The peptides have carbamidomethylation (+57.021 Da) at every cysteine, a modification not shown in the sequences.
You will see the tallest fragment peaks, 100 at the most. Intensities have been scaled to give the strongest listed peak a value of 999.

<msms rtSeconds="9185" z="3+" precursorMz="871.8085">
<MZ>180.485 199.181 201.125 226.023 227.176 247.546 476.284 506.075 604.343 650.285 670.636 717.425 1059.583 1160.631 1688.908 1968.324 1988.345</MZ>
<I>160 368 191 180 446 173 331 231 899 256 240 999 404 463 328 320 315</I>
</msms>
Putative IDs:
  ILVLDEATAAVDLETDNLIQSTIR | probable
Error: +4.9 ppm | Intensity explained: 62% | Taxon: Mus musculus | Residues the ladder does not order: V3-E14, D16-L18, S21-R24
Labelled peaks: 199.18: a2, 227.18: b2, 476.28: y4, 604.34: y5, 717.43: y6, 1059.58: y9, 1160.63: y10

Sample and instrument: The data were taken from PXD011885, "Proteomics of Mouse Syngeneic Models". Source species: Mus musculus. The protease used was trypsin. Tandem mass spectra were obtained on Q Exactive by means of HCD fragmentation.